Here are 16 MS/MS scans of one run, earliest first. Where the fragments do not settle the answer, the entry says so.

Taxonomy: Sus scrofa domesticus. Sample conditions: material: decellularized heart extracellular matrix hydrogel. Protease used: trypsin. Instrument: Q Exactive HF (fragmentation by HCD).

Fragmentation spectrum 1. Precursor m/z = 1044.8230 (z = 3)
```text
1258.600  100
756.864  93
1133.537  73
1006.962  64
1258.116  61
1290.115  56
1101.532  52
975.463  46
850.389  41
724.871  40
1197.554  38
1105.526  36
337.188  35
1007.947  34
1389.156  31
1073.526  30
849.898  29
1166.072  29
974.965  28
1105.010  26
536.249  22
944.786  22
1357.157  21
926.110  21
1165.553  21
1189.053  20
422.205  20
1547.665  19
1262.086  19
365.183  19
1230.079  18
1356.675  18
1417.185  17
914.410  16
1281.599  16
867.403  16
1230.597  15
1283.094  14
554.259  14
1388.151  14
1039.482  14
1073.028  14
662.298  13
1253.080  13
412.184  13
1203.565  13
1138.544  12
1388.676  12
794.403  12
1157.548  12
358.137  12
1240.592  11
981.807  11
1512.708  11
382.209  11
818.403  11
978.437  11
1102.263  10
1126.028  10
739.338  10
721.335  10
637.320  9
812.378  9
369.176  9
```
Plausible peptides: {"GDQGPVGQQGPVGQEGEP[Oxidation]GRPGSP[Oxidation]GLP[Oxidation]GM[Oxidation]P[Oxidation]GR": "very low", "GDQGPVGQQGPVGQEGEPGRP[Oxidation]GSP[Oxidation]GLP[Oxidation]GM[Oxidation]P[Oxidation]GR": "very low", "GDQGPVGQQGPVGQEGEP[Oxidation]GRP[Oxidation]GSPGLP[Oxidation]GM[Oxidation]P[Oxidation]GR": "very low"}
The peaks do not settle the modification site.
Identified fragments (top candidate): 662.298 is y6, 1512.708 is y15, 756.864 is y15²⁺, 849.898 is y17²⁺, 914.410 is y18²⁺, 978.437 is y19²⁺, 1006.962 is y20²⁺, 1105.010 is y22²⁺, 1133.537 is y23²⁺, 1197.554 is y24²⁺, 1290.115 is y26²⁺, 1388.151 is y28²⁺, 944.786 is y29³⁺, 358.137 is b4, 554.259 is b6, 739.338 is b8, 867.403 is b9, 724.871 is y15-CH4SO²⁺, 812.378 is y16-H2O²⁺, 974.965 is y20-CH4SO²⁺, 1073.028 is y22-CH4SO²⁺, 1101.532 is y23-CH4SO²⁺, 1189.053 is y24-NH3²⁺, 1253.080 is y25-NH3²⁺, 1281.599 is y26-NH3²⁺, 536.249 is b6-H2O, 721.335 is b8-H2O, 382.209 is int(QGPV), 412.184 is int(PGSP[Oxidation]G), 975.463 is y20-CH4SO²⁺+i, 1073.526 is y22-CH4SO²⁺+i

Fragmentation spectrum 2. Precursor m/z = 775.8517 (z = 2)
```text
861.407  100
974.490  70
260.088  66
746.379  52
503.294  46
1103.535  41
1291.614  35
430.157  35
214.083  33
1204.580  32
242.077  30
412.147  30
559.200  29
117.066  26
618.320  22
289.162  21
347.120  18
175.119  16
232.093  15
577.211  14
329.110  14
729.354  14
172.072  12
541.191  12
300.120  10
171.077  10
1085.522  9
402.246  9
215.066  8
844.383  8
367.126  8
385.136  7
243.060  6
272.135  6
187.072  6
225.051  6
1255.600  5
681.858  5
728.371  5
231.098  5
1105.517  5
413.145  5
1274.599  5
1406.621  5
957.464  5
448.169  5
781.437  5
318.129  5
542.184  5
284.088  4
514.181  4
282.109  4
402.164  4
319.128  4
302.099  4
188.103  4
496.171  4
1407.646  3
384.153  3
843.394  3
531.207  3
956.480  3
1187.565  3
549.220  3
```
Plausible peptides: {"[Carbamidomethyl]-SDSTEIDQDTINR": "medium"}
Identified fragments: 175.119 is y1, 289.162 is y2, 402.246 is y3, 503.294 is y4, 618.320 is y5, 746.379 is y6, 861.407 is y7, 974.490 is y8, 1103.535 is y9, 1204.580 is y10, 1291.614 is y11, 260.088 is b2, 347.120 is b3, 448.169 is b4, 577.211 is b5, 272.135 is y2-NH3, 728.371 is y6-H2O, 729.354 is y6-NH3, 843.394 is y7-H2O, 844.383 is y7-NH3, 956.480 is y8-H2O, 957.464 is y8-NH3, 1085.522 is y9-H2O, 1187.565 is y10-NH3, 242.077 is b2-H2O, 329.110 is b3-H2O, 430.157 is b4-H2O, 559.200 is b5-H2O, 117.066 is a1, 232.093 is a2, 319.128 is a3, 231.098 is int(TE), 300.120 is int(STE-H2O), 318.129 is int(STE)

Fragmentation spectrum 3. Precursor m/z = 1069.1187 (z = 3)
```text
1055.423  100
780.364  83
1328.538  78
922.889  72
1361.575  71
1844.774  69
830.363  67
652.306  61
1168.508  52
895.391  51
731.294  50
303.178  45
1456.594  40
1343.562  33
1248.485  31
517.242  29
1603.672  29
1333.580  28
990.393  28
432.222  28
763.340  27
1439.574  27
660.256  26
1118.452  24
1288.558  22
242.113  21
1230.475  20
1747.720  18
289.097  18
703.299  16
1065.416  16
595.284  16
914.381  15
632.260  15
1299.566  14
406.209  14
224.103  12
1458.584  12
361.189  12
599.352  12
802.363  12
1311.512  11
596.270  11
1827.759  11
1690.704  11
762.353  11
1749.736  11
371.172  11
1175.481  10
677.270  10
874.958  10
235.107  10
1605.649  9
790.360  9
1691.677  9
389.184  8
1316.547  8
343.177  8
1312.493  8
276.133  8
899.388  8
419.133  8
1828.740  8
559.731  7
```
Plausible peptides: unknown

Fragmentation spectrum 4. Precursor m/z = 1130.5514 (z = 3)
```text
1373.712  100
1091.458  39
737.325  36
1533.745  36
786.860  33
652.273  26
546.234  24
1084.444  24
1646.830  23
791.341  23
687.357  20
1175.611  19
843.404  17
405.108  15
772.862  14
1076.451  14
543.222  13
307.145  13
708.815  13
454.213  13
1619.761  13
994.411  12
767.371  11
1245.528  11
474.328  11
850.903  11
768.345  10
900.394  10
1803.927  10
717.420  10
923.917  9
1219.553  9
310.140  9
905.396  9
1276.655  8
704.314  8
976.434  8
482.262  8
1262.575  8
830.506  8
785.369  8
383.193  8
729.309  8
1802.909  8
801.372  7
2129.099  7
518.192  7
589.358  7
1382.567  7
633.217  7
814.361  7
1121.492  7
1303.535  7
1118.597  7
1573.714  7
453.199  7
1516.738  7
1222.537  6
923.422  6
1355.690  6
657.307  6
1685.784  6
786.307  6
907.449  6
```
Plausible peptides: no confident match

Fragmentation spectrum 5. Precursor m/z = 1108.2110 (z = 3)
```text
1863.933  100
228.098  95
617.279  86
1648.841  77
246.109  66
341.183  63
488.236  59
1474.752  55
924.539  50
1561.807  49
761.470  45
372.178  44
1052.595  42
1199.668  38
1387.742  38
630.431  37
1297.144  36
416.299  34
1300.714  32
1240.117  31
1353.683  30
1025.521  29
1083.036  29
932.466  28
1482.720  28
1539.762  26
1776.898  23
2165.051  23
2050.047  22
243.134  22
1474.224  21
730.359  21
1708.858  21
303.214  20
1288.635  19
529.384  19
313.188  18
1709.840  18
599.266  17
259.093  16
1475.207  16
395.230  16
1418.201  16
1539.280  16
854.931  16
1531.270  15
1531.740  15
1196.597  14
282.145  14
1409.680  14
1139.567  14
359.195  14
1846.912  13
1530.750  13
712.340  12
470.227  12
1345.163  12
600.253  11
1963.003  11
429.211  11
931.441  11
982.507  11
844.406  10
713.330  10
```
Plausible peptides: {"[Carbamidomethyl]-TSIEELNSNIDSVSQSSSSTFQYMTLLKR": "medium"}
Identified fragments: 303.214 is y2, 416.299 is y3, 529.384 is y4, 630.431 is y5, 761.470 is y6, 924.539 is y7, 1052.595 is y8, 1199.668 is y9, 1300.714 is y10, 1387.742 is y11, 1561.807 is y13, 1648.841 is y14, 1776.898 is y15, 1863.933 is y16, 932.466 is y16²⁺, 1963.003 is y17, 2050.047 is y18, 1025.521 is y18²⁺, 2165.051 is y19, 1083.036 is y19²⁺, 1139.567 is y20²⁺, 1196.597 is y21²⁺, 1240.117 is y22²⁺, 1297.144 is y23²⁺, 1353.683 is y24²⁺, 1418.201 is y25²⁺, 1482.720 is y26²⁺, 246.109 is b2, 359.195 is b3, 488.236 is b4, 617.279 is b5, 730.359 is b6, 844.406 is b7, 931.441 is b8, 1846.912 is y16-NH3, 1288.635 is y23-NH3²⁺, 1345.163 is y24-NH3²⁺, 1409.680 is y25-NH3²⁺, 1530.750 is y27-NH3²⁺, 228.098 is b2-H2O, 341.183 is b3-H2O, 470.227 is b4-H2O, 599.266 is b5-H2O, 243.134 is int(IE), 259.093 is int(EE), 372.178 is int(IEE), 429.211 is int(LNSN)

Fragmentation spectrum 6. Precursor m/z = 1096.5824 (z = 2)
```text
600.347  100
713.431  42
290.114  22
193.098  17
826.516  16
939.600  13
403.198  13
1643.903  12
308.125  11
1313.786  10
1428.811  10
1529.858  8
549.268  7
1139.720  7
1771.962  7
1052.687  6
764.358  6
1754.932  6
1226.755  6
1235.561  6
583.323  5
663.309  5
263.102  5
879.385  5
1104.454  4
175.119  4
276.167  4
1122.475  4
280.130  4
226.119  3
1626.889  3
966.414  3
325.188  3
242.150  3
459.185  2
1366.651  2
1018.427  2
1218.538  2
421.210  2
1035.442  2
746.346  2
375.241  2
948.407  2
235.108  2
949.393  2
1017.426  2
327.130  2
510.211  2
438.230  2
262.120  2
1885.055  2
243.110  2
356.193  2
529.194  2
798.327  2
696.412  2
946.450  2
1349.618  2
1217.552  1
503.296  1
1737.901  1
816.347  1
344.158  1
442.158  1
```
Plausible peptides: {"[Carbamidomethyl]-YSIQNTDSSSLLIIPQVTR": "medium"}
Identified fragments: 175.119 is y1, 276.167 is y2, 503.296 is y4, 600.347 is y5, 713.431 is y6, 826.516 is y7, 939.600 is y8, 1052.687 is y9, 1139.720 is y10, 1226.755 is y11, 1313.786 is y12, 1428.811 is y13, 1529.858 is y14, 1643.903 is y15, 1771.962 is y16, 1885.055 is y17, 308.125 is b2, 421.210 is b3, 549.268 is b4, 663.309 is b5, 764.358 is b6, 879.385 is b7, 966.414 is b8, 1366.651 is b12, 583.323 is y5-NH3, 696.412 is y6-NH3, 1626.889 is y15-NH3, 1754.932 is y16-NH3, 290.114 is b2-H2O, 403.198 is b3-H2O, 746.346 is b6-H2O, 948.407 is b8-H2O, 949.393 is b8-NH3, 1035.442 is b9-H2O, 1122.475 is b10-H2O, 1235.561 is b11-H2O, 1349.618 is b12-NH3, 193.098 is a1, 280.130 is a2, 226.119 is int(PQ), 242.150 is int(IQ), 243.110 is int(QN), 325.188 is int(PQV), 344.158 is int(QNT), 356.193 is int(IQN), 459.185 is int(QNTD)

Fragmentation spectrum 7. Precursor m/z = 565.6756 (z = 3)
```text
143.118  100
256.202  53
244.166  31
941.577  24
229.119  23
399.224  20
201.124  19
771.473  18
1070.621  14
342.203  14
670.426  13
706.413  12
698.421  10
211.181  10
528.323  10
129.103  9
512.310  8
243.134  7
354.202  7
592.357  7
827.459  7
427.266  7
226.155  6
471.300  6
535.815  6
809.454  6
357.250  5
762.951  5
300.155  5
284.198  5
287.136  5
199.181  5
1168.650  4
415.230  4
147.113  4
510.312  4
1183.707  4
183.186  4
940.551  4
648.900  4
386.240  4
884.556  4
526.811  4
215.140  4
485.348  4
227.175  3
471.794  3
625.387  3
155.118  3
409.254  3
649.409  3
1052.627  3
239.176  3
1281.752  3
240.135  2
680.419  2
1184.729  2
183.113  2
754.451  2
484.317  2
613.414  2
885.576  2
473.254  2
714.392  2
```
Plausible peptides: {"[Carbamidomethyl]-LLDLLEGLTGQKLPK": "fairly high"}
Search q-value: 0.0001
Identified fragments: 147.113 is y1, 244.166 is y2, 357.250 is y3, 485.348 is y4, 670.426 is y6, 771.473 is y7, 386.240 is y7²⁺, 884.556 is y8, 941.577 is y9, 1070.621 is y10, 535.815 is y10²⁺, 1183.707 is y11, 592.357 is y11²⁺, 648.900 is y12²⁺, 706.413 is y13²⁺, 762.951 is y14²⁺, 284.198 is b2, 399.224 is b3, 512.310 is b4, 625.387 is b5, 129.103 is y1-H2O, 226.155 is y2-H2O, 754.451 is y7-NH3, 526.811 is y10-H2O²⁺, 143.118 is a1, 256.202 is a2, 484.317 is a4, 199.181 is int(LL-CO), 201.124 is int(LD-CO), 215.140 is int(LT), 227.175 is int(LL), 229.119 is int(LD), 243.134 is int(LE), 287.136 is int(TGQ), 300.155 is int(LEG), 342.203 is int(LDL), 415.230 is int(TGQK), 427.266 is int(GQKL)

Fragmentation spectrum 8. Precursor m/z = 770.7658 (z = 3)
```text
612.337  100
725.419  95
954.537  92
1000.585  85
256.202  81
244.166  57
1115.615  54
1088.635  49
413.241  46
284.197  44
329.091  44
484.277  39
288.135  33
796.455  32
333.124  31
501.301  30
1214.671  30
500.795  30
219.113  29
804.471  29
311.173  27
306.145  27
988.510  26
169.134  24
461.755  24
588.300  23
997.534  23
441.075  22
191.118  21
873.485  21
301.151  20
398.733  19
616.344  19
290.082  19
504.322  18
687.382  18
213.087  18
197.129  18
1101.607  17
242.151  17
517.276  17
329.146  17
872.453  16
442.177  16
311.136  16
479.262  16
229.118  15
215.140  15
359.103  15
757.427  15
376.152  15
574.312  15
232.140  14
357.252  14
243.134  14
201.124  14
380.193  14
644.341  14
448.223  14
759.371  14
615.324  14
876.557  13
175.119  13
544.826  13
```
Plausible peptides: {"[Carbamidomethyl]-LLEAQIASGGVVDPVNSVFLPK": "medium"}
Identified fragments: 244.166 is y2, 357.252 is y3, 504.322 is y4, 804.471 is y7, 1000.585 is y9, 500.795 is y9²⁺, 1115.615 is y10, 1214.671 is y11, 284.197 is b2, 413.241 is b3, 484.277 is b4, 612.337 is b5, 725.419 is b6, 796.455 is b7, 997.534 is b10, 256.202 is a2, 169.134 is int(PV-CO), 197.129 is int(PV), 213.087 is int(DP), 215.140 is int(LE-CO), 242.151 is int(QI), 243.134 is int(LE), 301.151 is int(VNS), 311.136 is int(EAQ-H2O), 311.173 is int(PVN), 329.146 is int(EAQ), 448.223 is int(NSVF), 644.341 is int(PVNSVF), 501.301 is y9²⁺+i

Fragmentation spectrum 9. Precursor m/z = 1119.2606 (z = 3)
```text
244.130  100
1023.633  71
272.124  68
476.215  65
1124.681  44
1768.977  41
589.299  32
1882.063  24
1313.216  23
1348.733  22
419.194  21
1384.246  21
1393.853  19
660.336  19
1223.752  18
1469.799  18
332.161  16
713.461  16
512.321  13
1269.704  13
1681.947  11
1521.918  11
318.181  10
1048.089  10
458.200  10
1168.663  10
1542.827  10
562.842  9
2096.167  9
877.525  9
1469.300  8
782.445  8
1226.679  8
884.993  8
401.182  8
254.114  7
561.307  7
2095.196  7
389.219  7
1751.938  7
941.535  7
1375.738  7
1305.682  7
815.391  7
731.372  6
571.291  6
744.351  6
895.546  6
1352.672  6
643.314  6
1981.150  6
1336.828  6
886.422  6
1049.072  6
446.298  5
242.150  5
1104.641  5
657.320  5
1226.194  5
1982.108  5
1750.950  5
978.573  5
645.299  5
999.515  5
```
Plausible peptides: {"[Carbamidomethyl]-DVFGLAASSDQLNVISC[Carbamidomethyl]QGLVTPGRPGISLVK": "medium"}
Identified fragments: 446.298 is y4, 713.461 is y7, 1023.633 is y10, 512.321 is y10²⁺, 1124.681 is y11, 562.842 is y11²⁺, 1223.752 is y12, 1336.828 is y13, 1393.853 is y14, 1521.918 is y15, 1681.947 is y16, 1768.977 is y17, 884.993 is y17²⁺, 1882.063 is y18, 941.535 is y18²⁺, 1981.150 is y19, 1048.089 is y20²⁺, 1104.641 is y21²⁺, 1168.663 is y22²⁺, 1269.704 is y24²⁺, 1313.216 is y25²⁺, 1348.733 is y26²⁺, 1384.246 is y27²⁺, 1469.300 is y29²⁺, 1542.827 is y30²⁺, 272.124 is b2, 419.194 is b3, 476.215 is b4, 589.299 is b5, 660.336 is b6, 731.372 is b7, 1751.938 is y17-NH3, 1375.738 is y27-NH3²⁺, 254.114 is b2-H2O, 401.182 is b3-H2O, 458.200 is b4-H2O, 571.291 is b5-H2O, 244.130 is a2, 561.307 is a5, 242.150 is int(QL), 318.181 is int(FGL), 389.219 is int(FGLA), 1469.799 is y29²⁺+i

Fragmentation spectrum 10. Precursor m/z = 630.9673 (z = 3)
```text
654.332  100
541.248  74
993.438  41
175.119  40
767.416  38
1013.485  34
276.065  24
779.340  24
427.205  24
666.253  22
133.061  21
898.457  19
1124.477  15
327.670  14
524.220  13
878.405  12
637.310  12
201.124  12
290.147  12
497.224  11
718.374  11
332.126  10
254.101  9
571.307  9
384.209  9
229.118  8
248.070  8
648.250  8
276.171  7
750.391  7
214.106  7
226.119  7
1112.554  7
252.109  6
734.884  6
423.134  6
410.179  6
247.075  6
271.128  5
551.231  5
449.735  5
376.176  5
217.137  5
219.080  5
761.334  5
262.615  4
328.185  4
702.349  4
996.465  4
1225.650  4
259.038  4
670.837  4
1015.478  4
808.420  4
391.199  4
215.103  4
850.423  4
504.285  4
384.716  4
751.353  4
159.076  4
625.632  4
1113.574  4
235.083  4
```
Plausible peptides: {"DC[Carbamidomethyl]FKDLVDMLLNHDR": "high"}
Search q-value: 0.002 | Peptide ends: one end was not made by the enzyme
Identified fragments: 175.119 is y1, 290.147 is y2, 427.205 is y3, 214.106 is y3²⁺, 541.248 is y4, 271.128 is y4²⁺, 654.332 is y5, 327.670 is y5²⁺, 767.416 is y6, 384.209 is y6²⁺, 898.457 is y7, 449.735 is y7²⁺, 1013.485 is y8, 1112.554 is y9, 670.837 is y11²⁺, 734.884 is y12²⁺, 808.420 is y13²⁺, 276.065 is b2, 423.134 is b3, 551.231 is b4, 666.253 is b5, 779.340 is b6, 878.405 is b7, 993.438 is b8, 497.224 is b8²⁺, 1124.477 is b9, 410.179 is y3-NH3, 524.220 is y4-NH3, 262.615 is y4-NH3²⁺, 637.310 is y5-NH3, 750.391 is y6-NH3, 996.465 is y8-NH3, 648.250 is b5-H2O, 761.334 is b6-H2O, 248.070 is a2, 201.124 is int(DL-CO), 215.103 is int(VD), 219.080 is int(DM-CO), 229.118 is int(DL), 247.075 is int(DM), 252.109 is int(NH), 276.171 is int(FK), 328.185 is int(DLV), 391.199 is int(FKD), 504.285 is int(FKDL)

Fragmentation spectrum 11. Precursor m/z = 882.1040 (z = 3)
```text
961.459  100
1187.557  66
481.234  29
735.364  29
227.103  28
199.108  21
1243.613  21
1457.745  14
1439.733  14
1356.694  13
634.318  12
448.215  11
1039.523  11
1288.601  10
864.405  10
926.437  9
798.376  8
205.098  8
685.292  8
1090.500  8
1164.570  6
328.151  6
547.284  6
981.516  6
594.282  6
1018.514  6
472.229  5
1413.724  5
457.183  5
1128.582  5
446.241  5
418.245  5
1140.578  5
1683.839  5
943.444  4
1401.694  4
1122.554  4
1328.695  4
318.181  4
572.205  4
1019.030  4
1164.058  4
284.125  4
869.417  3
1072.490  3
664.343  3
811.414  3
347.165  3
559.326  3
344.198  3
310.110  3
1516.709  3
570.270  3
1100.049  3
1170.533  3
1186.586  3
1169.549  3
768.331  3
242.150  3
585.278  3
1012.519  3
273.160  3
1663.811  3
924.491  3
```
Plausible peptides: {"GFLGALLDH[Carbamidomethyl]FDITPEPETSVTGDR": "medium"}
Identified fragments: 347.165 is y3, 448.215 is y4, 547.284 is y5, 634.318 is y6, 735.364 is y7, 864.405 is y8, 961.459 is y9, 481.234 is y9²⁺, 1090.500 is y10, 1187.557 is y11, 594.282 is y11²⁺, 1288.601 is y12, 1401.694 is y13, 1516.709 is y14, 1164.058 is y21²⁺, 205.098 is b2, 318.181 is b3, 446.241 is b5, 559.326 is b6, 981.516 is b9, 1128.582 is b10, 1243.613 is b11, 1356.694 is b12, 1457.745 is b13, 1683.839 is b15, 943.444 is y9-H2O, 472.229 is y9-H2O²⁺, 1072.490 is y10-H2O, 1169.549 is y11-H2O, 1170.533 is y11-NH3, 585.278 is y11-H2O²⁺, 1439.733 is b13-H2O, 418.245 is a5, 1328.695 is a12, 199.108 is int(TP), 227.103 is int(PE), 242.150 is int(LGA), 328.151 is int(TPE), 457.183 is int(DH[Carbamidomethyl]F), 570.270 is int(LDH[Carbamidomethyl]F), 1164.570 is y21²⁺+i

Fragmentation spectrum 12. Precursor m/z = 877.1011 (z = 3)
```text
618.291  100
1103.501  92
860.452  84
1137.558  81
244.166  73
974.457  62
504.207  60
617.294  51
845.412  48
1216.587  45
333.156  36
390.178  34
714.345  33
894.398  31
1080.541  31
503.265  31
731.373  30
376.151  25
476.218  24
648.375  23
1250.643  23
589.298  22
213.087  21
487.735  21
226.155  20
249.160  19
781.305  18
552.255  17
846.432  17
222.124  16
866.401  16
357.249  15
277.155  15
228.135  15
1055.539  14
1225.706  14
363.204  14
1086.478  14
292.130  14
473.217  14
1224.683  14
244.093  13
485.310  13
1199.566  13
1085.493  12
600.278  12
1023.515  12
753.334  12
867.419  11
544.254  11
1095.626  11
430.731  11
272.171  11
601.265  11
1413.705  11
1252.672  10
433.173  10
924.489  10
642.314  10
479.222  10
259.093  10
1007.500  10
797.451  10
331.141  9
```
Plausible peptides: {"[Carbamidomethyl]-FQGLDLNEELYLGGYPDYGAIPK": "low"}
Identified fragments: 244.166 is y2, 357.249 is y3, 485.310 is y5, 648.375 is y6, 860.452 is y8, 430.731 is y8²⁺, 1023.515 is y9, 1080.541 is y10, 1137.558 is y11, 1250.643 is y12, 1413.705 is y13, 333.156 is b2, 390.178 is b3, 503.265 is b4, 618.291 is b5, 731.373 is b6, 845.412 is b7, 974.457 is b8, 1103.501 is b9, 1216.587 is b10, 226.155 is y2-H2O, 600.278 is b5-H2O, 601.265 is b5-NH3, 714.345 is b6-NH3, 1085.493 is b9-H2O, 1086.478 is b9-NH3, 1199.566 is b10-NH3, 213.087 is int(PD), 228.135 is int(LN), 244.093 is int(NE), 249.160 is int(LY-CO), 259.093 is int(EE), 277.155 is int(LY), 292.130 is int(YGA), 376.151 is int(YPD), 433.173 is int(GYPD), 504.207 is int(PDYGA), 617.294 is int(PDYGAI)

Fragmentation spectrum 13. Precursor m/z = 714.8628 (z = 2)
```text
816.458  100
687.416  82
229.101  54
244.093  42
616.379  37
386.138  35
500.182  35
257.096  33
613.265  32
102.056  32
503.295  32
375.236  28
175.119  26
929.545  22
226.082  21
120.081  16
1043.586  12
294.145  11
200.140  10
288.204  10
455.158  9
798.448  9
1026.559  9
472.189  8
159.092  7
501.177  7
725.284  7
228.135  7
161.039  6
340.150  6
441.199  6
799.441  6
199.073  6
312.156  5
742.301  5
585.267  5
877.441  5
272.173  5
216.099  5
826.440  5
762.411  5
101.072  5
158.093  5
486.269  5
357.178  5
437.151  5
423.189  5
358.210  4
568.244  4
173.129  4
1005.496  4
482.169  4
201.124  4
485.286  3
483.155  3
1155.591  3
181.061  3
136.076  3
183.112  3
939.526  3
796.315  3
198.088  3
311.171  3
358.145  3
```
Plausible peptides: {"C[Pyro-carbamidomethyl]IENLEALQSLR": "medium"}
Identified fragments: 175.119 is y1, 288.204 is y2, 375.236 is y3, 503.295 is y4, 616.379 is y5, 687.416 is y6, 816.458 is y7, 929.545 is y8, 1043.586 is y9, 257.096 is b2, 386.138 is b3, 500.182 is b4, 613.265 is b5, 158.093 is y1-NH3, 358.210 is y3-NH3, 485.286 is y4-H2O, 486.269 is y4-NH3, 798.448 is y7-H2O, 1026.559 is y9-NH3, 482.169 is b4-H2O, 483.155 is b4-NH3, 725.284 is b6-NH3, 796.315 is b7-NH3, 229.101 is a2, 358.145 is a3, 472.189 is a4, 585.267 is a5, 173.129 is int(SL-CO), 183.112 is int(SL-H2O), 198.088 is int(QS-H2O), 200.140 is int(NL-CO), 201.124 is int(SL), 216.099 is int(QS), 226.082 is int(EN-H2O), 228.135 is int(NL), 244.093 is int(EN), 357.178 is int(IEN), 101.072 is imm. Q, 102.056 is imm. E

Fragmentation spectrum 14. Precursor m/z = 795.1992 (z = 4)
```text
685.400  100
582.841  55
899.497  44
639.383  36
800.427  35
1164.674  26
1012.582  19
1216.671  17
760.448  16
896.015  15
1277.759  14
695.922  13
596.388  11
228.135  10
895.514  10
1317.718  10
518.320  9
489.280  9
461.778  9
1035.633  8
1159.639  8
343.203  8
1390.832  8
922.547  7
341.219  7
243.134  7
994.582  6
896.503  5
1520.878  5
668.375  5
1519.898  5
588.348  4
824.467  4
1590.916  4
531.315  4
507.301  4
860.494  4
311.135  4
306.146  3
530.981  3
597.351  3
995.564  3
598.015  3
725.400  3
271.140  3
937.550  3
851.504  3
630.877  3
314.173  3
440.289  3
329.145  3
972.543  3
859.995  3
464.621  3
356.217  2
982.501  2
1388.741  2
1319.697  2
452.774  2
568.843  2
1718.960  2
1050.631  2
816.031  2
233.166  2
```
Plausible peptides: {"[Carbamidomethyl]-IGLVRPGTALELLEAQAATGFIVDPVSNLR": "low"}
Identified fragments: 489.280 is y4, 588.348 is y5, 685.400 is y6, 343.203 is y6²⁺, 800.427 is y7, 899.497 is y8, 1012.582 is y9, 1159.639 is y10, 1216.671 is y11, 1317.718 is y12, 228.135 is b2, 341.219 is b3, 440.289 is b4, 596.388 is b5, 851.504 is b8, 922.547 is b9, 461.778 is b9²⁺, 1035.633 is b10, 518.320 is b10²⁺, 1164.674 is b11, 582.841 is b11²⁺, 1277.759 is b12, 639.383 is b12²⁺, 1390.832 is b13, 695.922 is b13²⁺, 1519.898 is b14, 760.448 is b14²⁺, 1590.916 is b15, 859.995 is b16²⁺, 895.514 is b17²⁺, 668.375 is y6-NH3, 452.774 is b9-H2O²⁺, 972.543 is b19-H2O²⁺, 243.134 is int(LE), 271.140 is int(AQA), 306.146 is int(TGF), 311.135 is int(EAQ-H2O), 314.173 is int(ALE), 329.145 is int(EAQ), 356.217 is int(LEL), 860.494 is b16²⁺+i, 896.015 is b17²⁺+i

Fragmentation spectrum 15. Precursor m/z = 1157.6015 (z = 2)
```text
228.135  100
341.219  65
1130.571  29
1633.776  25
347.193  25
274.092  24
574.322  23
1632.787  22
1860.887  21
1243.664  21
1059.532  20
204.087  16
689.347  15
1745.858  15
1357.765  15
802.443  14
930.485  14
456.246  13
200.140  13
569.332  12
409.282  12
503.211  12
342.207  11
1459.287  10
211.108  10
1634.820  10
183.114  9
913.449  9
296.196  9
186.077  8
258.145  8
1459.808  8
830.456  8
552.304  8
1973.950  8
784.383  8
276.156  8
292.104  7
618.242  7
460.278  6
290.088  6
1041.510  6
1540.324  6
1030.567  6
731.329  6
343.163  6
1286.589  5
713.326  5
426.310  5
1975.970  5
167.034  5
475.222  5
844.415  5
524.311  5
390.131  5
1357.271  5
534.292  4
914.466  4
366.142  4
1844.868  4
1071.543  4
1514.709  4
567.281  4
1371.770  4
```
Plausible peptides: {"LNLLDLD[Dehydrated]YELAEQLDNIAEK": "medium", "LNLLDLDYE[Dehydrated]LAEQLDNIAEK": "very low"}
The peaks do not settle the modification site.
Identified fragments (top candidate): 276.156 is y2, 347.193 is y3, 460.278 is y4, 574.322 is y5, 689.347 is y6, 930.485 is y8, 1059.532 is y9, 1130.571 is y10, 1243.664 is y11, 1632.787 is y14, 1745.858 is y15, 1860.887 is y16, 228.135 is b2, 341.219 is b3, 569.332 is b5, 1071.543 is b9, 258.145 is y2-H2O, 211.108 is b2-NH3, 552.304 is b5-NH3, 200.140 is a2, 343.163 is int(LDN), 390.131 is int(D[Dehydrated]YE), 456.246 is int(NLLD), 503.211 is int(LD[Dehydrated]YE)

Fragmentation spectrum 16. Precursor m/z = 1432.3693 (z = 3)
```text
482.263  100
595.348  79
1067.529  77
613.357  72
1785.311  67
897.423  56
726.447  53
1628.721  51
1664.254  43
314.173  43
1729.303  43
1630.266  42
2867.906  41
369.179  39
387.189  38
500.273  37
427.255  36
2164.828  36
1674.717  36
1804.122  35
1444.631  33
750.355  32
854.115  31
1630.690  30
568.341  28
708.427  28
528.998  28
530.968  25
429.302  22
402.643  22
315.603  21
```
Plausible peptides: {"SVAELLIIEAPTEFVEH[Carbamidomethyl]LEDQTVTEFDDAVFSC[Carbamidomethyl]QLSR": "very low"}
Identified fragments: 750.355 is y6, 897.423 is y7, 1067.529 is y9, 1444.631 is y12, 1674.717 is y14, 1628.721 is y27²⁺, 1664.254 is y28²⁺, 1785.311 is y30²⁺, 387.189 is b4, 500.273 is b5, 613.357 is b6, 726.447 is b7, 369.179 is b4-H2O, 482.263 is b5-H2O, 595.348 is b6-H2O, 708.427 is b7-H2O, 314.173 is int(AEL), 427.255 is int(AELL)